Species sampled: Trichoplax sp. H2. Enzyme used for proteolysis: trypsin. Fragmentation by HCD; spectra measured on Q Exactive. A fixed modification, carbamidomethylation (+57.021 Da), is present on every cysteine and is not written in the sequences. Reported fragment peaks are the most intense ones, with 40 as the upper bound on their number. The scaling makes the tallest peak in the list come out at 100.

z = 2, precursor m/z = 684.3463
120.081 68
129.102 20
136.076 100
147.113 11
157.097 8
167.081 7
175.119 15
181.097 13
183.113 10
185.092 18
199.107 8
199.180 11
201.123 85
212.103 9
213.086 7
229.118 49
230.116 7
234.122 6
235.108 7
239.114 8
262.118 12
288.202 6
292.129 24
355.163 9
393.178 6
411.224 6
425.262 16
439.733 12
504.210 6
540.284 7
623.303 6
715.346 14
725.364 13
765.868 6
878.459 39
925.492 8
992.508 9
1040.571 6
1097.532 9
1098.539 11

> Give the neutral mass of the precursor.
Take the m/z, subtract 1.00728, multiply what remains by 2, and you get 1366.678 Da.

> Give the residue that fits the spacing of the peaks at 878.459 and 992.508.
Peak-to-peak difference 114.049; matches asparagine (N), residue mass 114.043.

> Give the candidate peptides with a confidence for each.
IDFNPEQITYK
How sure: 0.99

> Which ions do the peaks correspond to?
120.081 = immonium F | 129.102 = y1-H2O+ | 136.076 = immonium Y | 147.113 = y1+ | 201.123 = a2+ | 212.103 = internal NP | 229.118 = b2+ | 234.122 = internal FN-CO | 262.118 = internal FN | 355.163 = internal PEQ | 411.224 = y3+ | 439.733 = y7++ | 878.459 = y7+ | 992.508 = y8+
Apparently also in the isolation window: DLYQTPSFGDTVNADHIR, 3+, precursor 683.66. Ions: 175.119 = y1+ | 288.202 = y2+ | 425.262 = y3+ | 540.284 = y4+ | 725.364 = y6+ | 1097.532 = y10+